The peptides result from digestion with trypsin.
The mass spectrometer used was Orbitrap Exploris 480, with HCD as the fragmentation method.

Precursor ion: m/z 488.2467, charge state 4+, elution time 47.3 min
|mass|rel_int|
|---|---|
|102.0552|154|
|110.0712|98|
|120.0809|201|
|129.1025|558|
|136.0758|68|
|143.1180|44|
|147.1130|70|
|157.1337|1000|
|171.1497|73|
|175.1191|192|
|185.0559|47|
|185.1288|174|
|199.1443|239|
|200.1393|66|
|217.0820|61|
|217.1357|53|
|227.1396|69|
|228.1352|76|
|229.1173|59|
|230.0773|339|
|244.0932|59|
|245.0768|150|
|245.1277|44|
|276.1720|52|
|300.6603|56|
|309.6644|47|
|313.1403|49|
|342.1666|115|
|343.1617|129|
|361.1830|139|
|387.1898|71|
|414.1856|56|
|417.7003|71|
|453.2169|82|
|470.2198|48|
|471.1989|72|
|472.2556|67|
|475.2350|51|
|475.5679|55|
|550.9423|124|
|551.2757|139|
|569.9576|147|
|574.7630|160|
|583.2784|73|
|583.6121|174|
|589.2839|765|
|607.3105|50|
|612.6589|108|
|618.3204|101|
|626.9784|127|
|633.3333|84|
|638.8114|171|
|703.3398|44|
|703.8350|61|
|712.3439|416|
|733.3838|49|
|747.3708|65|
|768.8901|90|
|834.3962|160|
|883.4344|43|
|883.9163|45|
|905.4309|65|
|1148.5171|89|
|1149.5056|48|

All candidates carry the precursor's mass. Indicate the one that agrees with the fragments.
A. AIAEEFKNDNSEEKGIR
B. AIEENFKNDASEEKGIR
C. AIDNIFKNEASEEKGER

AIDNIFKNEASEEKGER, listed as C. Series b and y, matched ions: 5 for A, 5 for B and 19 for C.

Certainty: confident, 99%
Fragment assignments: 175.1191 = y1 | 361.1830 = y3 | 618.3204 = y5 | 309.6644 = y5²⁺ | 747.3708 = y6 | 834.3962 = y7 | 417.7003 = y7²⁺ | 905.4309 = y8 | 453.2169 = y8²⁺ | 1148.5171 = y10 | 574.7630 = y10²⁺ | 638.8114 = y11²⁺ | 712.3439 = y12²⁺ | 475.2350 = y12³⁺ | 768.8901 = y13²⁺ | 550.9423 = y14³⁺ | 589.2839 = y15³⁺ | 626.9784 = y16³⁺ | 185.1288 = b2 | 472.2556 = y4-NH3 | 300.6603 = y5-H2O²⁺ | 703.3398 = y12-H2O²⁺ | 703.8350 = y12-NH3²⁺ | 157.1337 = a2 | 200.1393 = internal-NI-CO | 217.0820 = internal-SE | 228.1352 = internal-NI | 229.1173 = internal-ID | 230.0773 = internal-DN | 244.0932 = internal-NE | 276.1720 = internal-FK | 343.1617 = internal-IDN | 387.1898 = internal-EEK | 102.0552 = imm. E | 120.0809 = imm. F | 475.5679 = y12³⁺ isotope | 551.2757 = y14³⁺ isotope